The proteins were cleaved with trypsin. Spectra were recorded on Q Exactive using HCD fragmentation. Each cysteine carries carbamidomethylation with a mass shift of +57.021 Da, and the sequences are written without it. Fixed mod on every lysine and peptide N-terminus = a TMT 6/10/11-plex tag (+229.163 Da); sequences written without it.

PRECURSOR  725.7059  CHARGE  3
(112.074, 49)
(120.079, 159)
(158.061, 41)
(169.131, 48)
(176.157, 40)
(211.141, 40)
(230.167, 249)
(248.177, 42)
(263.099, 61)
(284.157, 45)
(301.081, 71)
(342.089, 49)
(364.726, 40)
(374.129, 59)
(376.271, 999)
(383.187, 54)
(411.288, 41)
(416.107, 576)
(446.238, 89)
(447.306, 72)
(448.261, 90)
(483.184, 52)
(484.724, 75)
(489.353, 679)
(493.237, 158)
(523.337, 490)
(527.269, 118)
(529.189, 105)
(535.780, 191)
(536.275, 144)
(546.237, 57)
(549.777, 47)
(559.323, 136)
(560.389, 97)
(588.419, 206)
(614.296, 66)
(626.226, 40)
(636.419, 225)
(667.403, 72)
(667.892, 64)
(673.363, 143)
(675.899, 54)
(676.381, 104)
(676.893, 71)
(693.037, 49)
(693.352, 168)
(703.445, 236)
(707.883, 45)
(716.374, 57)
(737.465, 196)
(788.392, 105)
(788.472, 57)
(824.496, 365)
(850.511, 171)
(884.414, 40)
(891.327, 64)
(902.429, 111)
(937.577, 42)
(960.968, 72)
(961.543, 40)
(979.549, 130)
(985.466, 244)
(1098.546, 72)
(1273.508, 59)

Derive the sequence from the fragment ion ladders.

Taking the precursor at m/z 725.7059 with its charge of 3+, we get a neutral mass of 2174.096 Da.

Reading from the C-terminal end, the y series starts at water plus a proton (19.018):
y1 376.271: +357.253 = K(+229.16)
y2 489.353: +113.082 = L/I
y3 588.419: +99.066 = V
y4 703.445: +115.026 = D
y5 850.511: +147.066 = F
y6 979.549: +129.038 = E
Gap from the last y ion to MH+: 1195.55 = an unread stretch

b ladder from the N-terminus, baseline proton = 1.007:
b2 446.238: +445.231 = possibly D + T, or E + S, after taking off the terminal +229.16 (order not shown)
b3 559.323: +113.085 = L/I
b4 673.363: +114.040 = N
b5 788.392: +115.029 = D
b6 902.429: +114.037 = N

From b 902.429, y 979.549 and the neutral mass: 294.13 = maybe F + F

Combined: <445.231>LNDN<294.13>EFDVLK. These steps give only the mass of each gap. Leu and Ile weigh the same, so both are written L.

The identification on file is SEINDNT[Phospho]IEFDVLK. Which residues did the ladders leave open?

The gap of 445.231 is [TMT6plex]-SE, calculated 445.238.
The gap of 294.13 is T[Phospho]I, calculated 294.098.
Whole peptide: calculated 2174.091 Da, measured 2174.096.

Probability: 0.99
Fragment ions: 120.079 = Imm-F, 230.167 = cleaved tag, 263.099 = internal FD, 376.271 = y1+, 446.238 = b2+, 489.353 = y2+, 559.323 = b3+, 588.419 = y3+, 673.363 = b4+, 693.037 = precursor-H3PO4+++, 703.445 = y4+, 788.392 = b5+, 850.511 = y5+, 884.414 = b6-H2O+, 902.429 = b6+, 961.543 = y6-H2O+, 979.549 = y6+, 985.466 = b7-H3PO4+, 1098.546 = b8-H3PO4+